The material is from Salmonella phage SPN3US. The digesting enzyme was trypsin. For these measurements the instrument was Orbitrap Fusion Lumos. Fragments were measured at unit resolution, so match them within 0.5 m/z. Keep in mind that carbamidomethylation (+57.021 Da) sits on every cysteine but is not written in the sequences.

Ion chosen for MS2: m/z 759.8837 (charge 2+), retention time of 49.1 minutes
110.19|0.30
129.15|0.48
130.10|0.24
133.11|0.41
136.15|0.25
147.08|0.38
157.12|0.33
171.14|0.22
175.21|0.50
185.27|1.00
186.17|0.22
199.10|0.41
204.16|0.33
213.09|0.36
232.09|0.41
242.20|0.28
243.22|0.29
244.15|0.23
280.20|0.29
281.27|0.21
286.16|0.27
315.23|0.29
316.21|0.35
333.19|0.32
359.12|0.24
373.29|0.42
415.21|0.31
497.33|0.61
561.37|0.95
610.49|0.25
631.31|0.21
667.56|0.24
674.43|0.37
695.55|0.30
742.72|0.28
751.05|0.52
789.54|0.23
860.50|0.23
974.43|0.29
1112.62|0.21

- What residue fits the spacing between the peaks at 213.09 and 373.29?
  Here the gap is 160.20, a match for cysteine (C) with carbamidomethylation with its residue mass of 160.03.

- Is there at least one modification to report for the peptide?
  Yes, it has oxidation on M12.

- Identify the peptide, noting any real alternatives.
  LVCATNADLPAM[Oxidation]VK
Certainty: 99%
Not ruled out: none close

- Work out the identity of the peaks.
  y1 (147.08), y5 (561.37), y6 (674.43), y7 (789.54), y8 (860.50), y9 (974.43), b2 (213.09), b3 (373.29), y1-H2O (129.15), a2 (185.27), a6 (631.31), parent-H2O++ (751.05)

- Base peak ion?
  The peak at m/z 185.27 is the ion a2, which here means the first 2 residues (LV), charge 1+, minus CO.

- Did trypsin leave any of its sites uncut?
  Missed sites: 0.

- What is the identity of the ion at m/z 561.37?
  m/z 561.37 is due to y5, that is, the last 5 residues (PAMVK), charge 1+.